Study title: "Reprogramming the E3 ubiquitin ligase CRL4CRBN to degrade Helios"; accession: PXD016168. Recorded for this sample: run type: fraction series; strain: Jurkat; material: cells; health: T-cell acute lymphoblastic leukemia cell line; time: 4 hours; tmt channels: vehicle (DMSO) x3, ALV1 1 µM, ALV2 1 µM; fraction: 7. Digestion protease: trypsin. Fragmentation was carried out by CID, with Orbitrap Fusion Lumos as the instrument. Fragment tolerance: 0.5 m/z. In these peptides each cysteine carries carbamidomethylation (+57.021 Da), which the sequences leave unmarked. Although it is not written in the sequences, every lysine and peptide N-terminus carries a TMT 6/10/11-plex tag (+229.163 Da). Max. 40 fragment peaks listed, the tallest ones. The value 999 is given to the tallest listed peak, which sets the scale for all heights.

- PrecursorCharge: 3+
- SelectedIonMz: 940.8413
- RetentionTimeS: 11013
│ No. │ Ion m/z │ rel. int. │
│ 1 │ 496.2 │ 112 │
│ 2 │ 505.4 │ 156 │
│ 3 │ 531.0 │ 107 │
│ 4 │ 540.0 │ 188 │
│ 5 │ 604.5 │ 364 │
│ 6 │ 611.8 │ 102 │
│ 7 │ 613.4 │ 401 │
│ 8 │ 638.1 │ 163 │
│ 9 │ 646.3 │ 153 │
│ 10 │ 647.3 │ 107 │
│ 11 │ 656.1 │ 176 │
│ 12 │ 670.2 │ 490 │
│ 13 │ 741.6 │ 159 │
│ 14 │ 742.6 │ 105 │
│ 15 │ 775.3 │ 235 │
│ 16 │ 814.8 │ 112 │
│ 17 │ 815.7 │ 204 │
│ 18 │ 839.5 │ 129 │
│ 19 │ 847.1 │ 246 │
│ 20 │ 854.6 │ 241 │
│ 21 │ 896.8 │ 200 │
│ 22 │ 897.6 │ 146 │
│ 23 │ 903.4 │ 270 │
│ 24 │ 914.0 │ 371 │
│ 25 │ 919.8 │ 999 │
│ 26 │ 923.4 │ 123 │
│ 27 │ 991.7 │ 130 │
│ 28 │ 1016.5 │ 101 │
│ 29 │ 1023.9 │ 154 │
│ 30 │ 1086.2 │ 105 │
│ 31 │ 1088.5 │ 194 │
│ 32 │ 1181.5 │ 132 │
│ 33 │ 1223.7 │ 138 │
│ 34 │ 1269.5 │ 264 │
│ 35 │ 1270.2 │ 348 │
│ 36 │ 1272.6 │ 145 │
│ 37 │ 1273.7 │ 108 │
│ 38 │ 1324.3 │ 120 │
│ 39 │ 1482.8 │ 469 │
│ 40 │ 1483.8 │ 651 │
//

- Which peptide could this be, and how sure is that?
  GIVQNLHSM(+15.99)LPIQQLQEWGVER (99%)

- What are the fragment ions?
  496.2 [b7++], 540.0 [b8++], 613.4 [b9++], 646.3 [y5], 670.2 [b10++], 775.3 [y6], 854.6 [b6], 903.4 [y7], 991.7 [b7], 1016.5 [y8], 1023.9 [b16++], 1088.5 [y18-H2O++ or b17++], 1181.5 [b18++], 1272.6 [y10], 1273.7 [y10 iso1], 1482.8 [y12]